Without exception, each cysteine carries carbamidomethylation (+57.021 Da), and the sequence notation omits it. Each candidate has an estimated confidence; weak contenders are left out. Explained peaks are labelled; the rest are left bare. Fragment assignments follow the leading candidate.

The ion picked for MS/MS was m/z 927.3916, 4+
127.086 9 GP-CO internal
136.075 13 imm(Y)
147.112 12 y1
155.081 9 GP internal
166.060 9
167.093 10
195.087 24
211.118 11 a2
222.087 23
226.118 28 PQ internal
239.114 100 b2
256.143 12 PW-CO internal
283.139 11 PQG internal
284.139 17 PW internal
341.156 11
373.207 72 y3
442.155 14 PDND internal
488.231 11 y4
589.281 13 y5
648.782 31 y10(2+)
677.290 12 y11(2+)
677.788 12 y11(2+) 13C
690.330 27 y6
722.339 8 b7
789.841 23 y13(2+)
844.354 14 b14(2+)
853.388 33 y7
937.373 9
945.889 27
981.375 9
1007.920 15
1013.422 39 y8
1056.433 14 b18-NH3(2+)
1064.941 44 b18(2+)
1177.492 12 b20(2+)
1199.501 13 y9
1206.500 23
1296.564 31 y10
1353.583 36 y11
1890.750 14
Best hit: THPSEGLEENYCRNPDNDPQGPWCYTTDPEK [90%]
PTMs: only the fixed ones | Calculated monoisotopic mass: 3705.5373 Da | Matched intensity: 80% | Cleavages seen: 14 of 30 | Organism: Homo sapiens | Measured neutral mass: 3705.537 Da | Residues the ladder does not order: T1-H2, P3-L7, E8-N14, P15-D18, P19-Q20, P29-E30

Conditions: The material is from Homo sapiens. Sample details: material: L-PRF conditioned medium; extract: conditioned medium, 3 kDa ultrafiltration. The protease used was trypsin. Peptides were fragmented with HCD and the spectra were recorded on LTQ Orbitrap Elite.